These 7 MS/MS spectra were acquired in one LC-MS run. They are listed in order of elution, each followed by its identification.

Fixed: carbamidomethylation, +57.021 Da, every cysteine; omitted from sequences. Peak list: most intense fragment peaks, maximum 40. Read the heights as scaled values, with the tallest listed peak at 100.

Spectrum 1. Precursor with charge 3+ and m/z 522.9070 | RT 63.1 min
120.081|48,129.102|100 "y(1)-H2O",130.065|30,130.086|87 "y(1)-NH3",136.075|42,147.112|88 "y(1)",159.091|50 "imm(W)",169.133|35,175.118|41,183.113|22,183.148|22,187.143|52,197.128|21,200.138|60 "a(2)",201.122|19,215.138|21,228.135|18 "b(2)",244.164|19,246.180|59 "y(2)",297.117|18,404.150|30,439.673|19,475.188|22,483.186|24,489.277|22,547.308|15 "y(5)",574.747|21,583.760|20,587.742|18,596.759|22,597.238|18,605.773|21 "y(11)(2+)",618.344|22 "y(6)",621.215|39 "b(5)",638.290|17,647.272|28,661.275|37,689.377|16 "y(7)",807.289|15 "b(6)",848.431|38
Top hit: NLEPEWAAAATEVK, carrying a calcium ion in place of two protons (+37.947 Da) at an undetermined site (0.90)
Source protein: Protein disulfide-isomerase A6 (Pdia6, Q922R8)
Location: 195-208

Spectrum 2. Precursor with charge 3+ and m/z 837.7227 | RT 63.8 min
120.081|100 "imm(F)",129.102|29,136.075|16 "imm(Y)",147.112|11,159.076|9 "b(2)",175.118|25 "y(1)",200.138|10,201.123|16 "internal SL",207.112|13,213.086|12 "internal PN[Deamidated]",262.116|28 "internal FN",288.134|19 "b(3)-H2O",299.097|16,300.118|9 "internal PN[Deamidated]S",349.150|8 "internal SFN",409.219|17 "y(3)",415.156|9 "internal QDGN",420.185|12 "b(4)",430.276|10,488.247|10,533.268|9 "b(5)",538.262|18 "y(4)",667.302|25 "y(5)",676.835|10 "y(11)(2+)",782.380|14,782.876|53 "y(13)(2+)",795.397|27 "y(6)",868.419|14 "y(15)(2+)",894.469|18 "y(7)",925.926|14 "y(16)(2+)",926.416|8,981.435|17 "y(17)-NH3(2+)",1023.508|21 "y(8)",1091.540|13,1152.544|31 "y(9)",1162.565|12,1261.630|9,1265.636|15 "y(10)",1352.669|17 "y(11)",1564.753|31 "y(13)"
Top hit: ASFNLQDGNPN[Deamidated]SLEEVKEEYAR (0.95)
Formula: C107H163N29O41
Bond coverage: 16 of 21
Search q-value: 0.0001
Source protein: Stimulated by retinoic acid gene 8 protein (Stra8, P70278)
Location: 90-111
Residues whose order the peaks leave open: A1-S2, F3-N4, G8-N9, P10-N11, Y20-A21

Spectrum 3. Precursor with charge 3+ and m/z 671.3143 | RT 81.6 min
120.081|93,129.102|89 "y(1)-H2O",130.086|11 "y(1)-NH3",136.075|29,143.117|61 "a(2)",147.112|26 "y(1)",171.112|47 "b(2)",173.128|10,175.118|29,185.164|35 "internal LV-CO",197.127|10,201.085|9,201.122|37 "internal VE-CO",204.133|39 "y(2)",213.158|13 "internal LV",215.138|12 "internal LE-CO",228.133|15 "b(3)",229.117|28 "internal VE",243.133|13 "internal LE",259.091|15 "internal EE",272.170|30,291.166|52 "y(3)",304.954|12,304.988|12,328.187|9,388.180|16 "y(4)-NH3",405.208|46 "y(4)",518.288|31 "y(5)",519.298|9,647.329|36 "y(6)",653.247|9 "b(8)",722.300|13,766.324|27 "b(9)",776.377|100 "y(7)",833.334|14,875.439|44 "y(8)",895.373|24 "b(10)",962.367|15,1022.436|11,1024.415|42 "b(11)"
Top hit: VAGTGEGGLEELVEELNSGK + an aluminium ion in place of three protons (+23.958 Da) (site open) (0.90)
Source protein: Drebrin-like protein (Dbnl, Q62418)
Location: 42-61

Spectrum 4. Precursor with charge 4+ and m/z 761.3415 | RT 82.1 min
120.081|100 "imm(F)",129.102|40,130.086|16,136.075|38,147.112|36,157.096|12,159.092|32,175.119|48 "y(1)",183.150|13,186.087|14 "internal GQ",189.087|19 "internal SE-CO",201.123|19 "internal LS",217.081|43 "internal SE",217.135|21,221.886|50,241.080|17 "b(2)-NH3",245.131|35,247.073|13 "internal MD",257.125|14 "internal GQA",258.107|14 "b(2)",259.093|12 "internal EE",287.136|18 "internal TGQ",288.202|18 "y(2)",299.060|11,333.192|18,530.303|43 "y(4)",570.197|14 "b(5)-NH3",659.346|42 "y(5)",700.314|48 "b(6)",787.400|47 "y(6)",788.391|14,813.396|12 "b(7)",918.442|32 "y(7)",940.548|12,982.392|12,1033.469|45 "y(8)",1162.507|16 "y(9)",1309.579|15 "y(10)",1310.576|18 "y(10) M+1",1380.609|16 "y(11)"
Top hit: QEEEALLSEMDVTGQAFEDMQEQNIR as its M+2 isotope (0.99)
Formula: C125H198N34O50S2
Bond coverage: 13 of 25
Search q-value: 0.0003
Source protein: E3 ubiquitin-protein ligase BRE1A (Rnf20, Q5DTM8)
Location: 721-746
Residues whose order the peaks leave open: Q1-E2, E3-L6, S8-Q15, Q23-N24

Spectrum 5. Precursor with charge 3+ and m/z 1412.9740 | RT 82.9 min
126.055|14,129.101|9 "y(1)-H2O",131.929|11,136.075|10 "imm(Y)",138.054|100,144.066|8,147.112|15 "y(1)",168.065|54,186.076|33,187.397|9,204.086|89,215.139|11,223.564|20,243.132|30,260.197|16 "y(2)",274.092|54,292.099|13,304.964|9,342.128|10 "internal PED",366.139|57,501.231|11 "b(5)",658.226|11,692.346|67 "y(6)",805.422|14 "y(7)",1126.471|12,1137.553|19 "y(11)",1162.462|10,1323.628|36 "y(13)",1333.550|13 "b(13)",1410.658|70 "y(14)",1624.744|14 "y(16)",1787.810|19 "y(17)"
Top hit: NTADVEESADGMILGPEDLSYQLYDVSGESSSAISTEDLK as its M+1 isotope (0.90)
Formula: C178H279N43O74S
Bond coverage: 11 of 39
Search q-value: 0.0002
Source protein: La-related protein 4 (Larp4, Q8BWW4)
Location: 77-116
Residues whose order the peaks leave open: N1-V5, E6-I13, L14-L23, D25-V26, G28-E29, S30-A33, S35-D38

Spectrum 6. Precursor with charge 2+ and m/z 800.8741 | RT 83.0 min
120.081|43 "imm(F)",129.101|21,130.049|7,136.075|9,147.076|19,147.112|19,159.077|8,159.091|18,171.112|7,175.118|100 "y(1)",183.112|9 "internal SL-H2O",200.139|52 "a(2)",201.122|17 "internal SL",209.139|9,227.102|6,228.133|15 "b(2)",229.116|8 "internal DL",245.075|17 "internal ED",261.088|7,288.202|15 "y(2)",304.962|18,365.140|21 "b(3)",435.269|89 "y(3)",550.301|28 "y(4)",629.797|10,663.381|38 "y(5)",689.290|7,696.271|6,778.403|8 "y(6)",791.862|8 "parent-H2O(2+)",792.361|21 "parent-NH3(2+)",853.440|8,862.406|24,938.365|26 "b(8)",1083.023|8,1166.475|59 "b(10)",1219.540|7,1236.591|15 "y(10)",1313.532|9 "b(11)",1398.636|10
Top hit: NLDSLEEDLDFLR and a sodium ion in place of a proton (+21.982 Da), position not fixed by the fragments (0.90)
Source protein: Prefoldin subunit 3 (Vbp1, P61759)
Location: 153-165

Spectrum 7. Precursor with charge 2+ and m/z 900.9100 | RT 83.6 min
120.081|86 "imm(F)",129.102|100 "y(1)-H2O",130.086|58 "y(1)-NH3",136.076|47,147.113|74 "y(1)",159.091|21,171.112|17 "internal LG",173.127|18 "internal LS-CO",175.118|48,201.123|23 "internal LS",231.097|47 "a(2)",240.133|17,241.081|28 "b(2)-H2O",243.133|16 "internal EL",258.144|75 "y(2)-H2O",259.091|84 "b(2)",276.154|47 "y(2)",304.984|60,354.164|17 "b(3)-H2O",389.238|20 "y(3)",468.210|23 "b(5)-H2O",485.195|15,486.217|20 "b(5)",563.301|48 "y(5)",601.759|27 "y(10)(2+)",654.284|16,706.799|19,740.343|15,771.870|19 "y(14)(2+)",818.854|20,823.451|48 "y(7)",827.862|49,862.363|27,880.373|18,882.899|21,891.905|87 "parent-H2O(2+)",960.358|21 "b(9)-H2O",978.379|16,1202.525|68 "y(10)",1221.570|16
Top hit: EELGGLPEDFLSSLEK plus a calcium ion in place of two protons (+37.947 Da), site not determined (0.90)
Source protein: Thimet oligopeptidase (Thop1, Q8C1A5)
Location: 194-209

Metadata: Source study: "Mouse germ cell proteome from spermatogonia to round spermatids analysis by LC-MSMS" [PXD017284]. Source organism: Mus musculus. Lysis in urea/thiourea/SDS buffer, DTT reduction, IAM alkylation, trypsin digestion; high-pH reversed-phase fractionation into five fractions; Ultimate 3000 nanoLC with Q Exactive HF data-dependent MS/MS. Enzyme: trypsin. Setup: Q Exactive HF, HCD.